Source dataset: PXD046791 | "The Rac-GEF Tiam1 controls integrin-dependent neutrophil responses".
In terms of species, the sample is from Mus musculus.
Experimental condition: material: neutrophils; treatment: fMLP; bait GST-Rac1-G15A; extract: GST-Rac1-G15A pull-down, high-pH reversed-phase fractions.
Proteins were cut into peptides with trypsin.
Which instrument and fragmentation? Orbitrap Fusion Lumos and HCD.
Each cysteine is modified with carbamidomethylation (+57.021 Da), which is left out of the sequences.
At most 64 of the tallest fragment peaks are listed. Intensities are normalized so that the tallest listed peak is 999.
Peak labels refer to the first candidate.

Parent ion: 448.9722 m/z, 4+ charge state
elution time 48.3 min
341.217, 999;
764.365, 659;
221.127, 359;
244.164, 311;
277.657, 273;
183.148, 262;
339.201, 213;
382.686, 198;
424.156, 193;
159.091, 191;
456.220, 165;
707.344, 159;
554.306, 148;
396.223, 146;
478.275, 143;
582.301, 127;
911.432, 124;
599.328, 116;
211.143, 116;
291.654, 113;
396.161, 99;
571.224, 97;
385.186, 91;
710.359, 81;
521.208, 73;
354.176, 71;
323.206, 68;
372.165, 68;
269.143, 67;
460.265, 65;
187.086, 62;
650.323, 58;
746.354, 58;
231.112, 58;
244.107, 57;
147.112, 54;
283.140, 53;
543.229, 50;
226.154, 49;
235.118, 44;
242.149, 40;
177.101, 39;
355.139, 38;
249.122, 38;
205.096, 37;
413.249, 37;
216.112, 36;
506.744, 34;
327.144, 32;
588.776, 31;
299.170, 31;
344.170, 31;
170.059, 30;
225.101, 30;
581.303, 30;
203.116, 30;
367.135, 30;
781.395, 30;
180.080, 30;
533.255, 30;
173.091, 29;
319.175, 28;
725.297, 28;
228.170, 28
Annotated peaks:
- y1, 147.112
- immonium W, 159.091
- int AT, 173.091
- int FG-CO, 177.101
- a2, 183.148
- int FG, 205.096
- b2, 211.143
- int GW-CO, 216.112
- int TF-CO, 221.127
- y2-H2O, 226.154
- int TF-H2O, 231.112
- int HP, 235.118
- int LQ, 242.149
- int GW, 244.107
- y2, 244.164
- int TF, 249.122
- int LQG, 299.170
- y3-H2O, 323.206
- b3, 339.201
- y3, 341.217
- y7²⁺, 354.176
- int GGDH, 367.135
- int QGW, 372.165
- y8²⁺, 382.686
- b4, 396.223
- y9²⁺, 456.220
- y4-H2O, 460.265
- y4, 478.275
- y10²⁺, 506.744
- y11-H2O²⁺, 533.255
- a5, 554.306
- b5, 582.301
- y6, 650.323
- y7, 707.344
- b6, 710.359
- y8-H2O, 746.354
- y8, 764.365
- b7, 781.395
- y9, 911.432
Best hit: PLQGWQATFGGGDHPPK
Certainty: very high
Other contenders: n/a
Modifications: none | Formula: C82H117N23O23 | Monoisotopic mass: 1791.8693 Da | Mass error: -5.3 ppm | Matched intensity: 76% | Cleavages seen: 14 of 16 | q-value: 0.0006 | From protein: Glutathione S-transferase class-mu 26 kDa isozyme (P08515) | Position in protein: 202-218 | Protein's organism: Schistosoma japonicum | Peptide ends: one end was not made by the enzyme